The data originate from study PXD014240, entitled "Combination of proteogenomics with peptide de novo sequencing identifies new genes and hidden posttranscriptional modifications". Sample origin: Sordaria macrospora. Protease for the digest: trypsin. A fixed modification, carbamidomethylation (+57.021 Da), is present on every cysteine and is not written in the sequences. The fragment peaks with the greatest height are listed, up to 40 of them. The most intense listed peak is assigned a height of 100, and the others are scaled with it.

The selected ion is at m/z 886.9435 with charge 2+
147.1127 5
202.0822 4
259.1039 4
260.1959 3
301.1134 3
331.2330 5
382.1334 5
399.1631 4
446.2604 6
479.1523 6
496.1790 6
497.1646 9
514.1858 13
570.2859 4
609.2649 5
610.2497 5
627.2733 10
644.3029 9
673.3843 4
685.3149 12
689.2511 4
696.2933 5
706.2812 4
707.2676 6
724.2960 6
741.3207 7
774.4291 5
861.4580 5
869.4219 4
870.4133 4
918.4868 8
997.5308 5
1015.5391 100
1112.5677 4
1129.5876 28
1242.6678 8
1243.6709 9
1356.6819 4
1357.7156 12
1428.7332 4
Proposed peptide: SNGSANLNPGSTNLDALK
Confidence: 99%
Modifications: none | Molecular formula: C72H121N23O29 | Calculated monoisotopic mass: 1771.8701 Da | Error: +1.3 ppm | Share of listed intensity explained: 70% | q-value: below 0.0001 | Source protein: Reticulon-like protein (SMACR_00989, A0A8S8ZN34) | Residues: 18-35 | Observed mass: 1771.872 Da | Order not shown by the fragments: S1-N2, S4-N6, N13-L14
Assignments: 147.1127 = y1, 260.1959 = y2, 331.2330 = y3, 446.2604 = y4, 673.3843 = y6, 774.4291 = y7, 861.4580 = y8, 918.4868 = y9, 1015.5391 = y10, 1129.5876 = y11, 1242.6678 = y12, 202.0822 = b2, 259.1039 = b3, 644.3029 = b7, 997.5308 = y10-18, 1112.5677 = y11-17, 399.1631 = b5-18, 514.1858 = b6-17, 627.2733 = b7-17, 741.3207 = b8-17, 570.2859 = int. PGSTNL, 1243.6709 = y12 M+1